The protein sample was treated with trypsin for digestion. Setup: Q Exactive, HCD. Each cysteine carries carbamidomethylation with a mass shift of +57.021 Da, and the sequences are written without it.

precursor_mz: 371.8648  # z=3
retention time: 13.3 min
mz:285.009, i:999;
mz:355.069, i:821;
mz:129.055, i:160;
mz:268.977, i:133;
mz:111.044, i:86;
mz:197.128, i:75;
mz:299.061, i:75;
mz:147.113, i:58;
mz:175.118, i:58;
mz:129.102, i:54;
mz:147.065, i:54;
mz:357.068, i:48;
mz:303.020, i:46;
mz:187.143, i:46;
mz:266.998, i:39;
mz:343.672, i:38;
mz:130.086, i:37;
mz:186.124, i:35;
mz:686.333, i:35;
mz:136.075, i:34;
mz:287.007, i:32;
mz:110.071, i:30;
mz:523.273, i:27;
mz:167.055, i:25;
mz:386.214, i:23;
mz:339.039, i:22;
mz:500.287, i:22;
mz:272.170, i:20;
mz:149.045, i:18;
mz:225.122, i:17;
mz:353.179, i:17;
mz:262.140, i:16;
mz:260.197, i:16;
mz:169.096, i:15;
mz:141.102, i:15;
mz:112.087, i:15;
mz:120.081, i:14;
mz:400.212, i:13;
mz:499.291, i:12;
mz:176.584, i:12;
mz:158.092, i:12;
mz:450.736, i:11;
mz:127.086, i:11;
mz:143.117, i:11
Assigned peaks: y(1) = 175.118 | y(5)^2+ = 343.672 | a(2) = 186.124 | y(5) = 686.333 | imm Y = 136.075 | imm H = 110.071 | y(4) = 523.273 | y(3) = 386.214 | y(2) = 272.170 | y(4)^2+ = 262.140 | imm R-NH3 = 112.087 | y(6)^2+ = 400.212 | y(1)-NH3 = 158.092 | y(7)^2+ = 450.736
Proposed sequence: NVTIYHNPR (strong, 90%)
Precursor error: -0.1 ppm
Intensity explained: 11%
Bond coverage: 7 of 8
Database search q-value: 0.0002
Measured neutral mass: 1112.573 Da
Residues the ladder does not order: N1-V2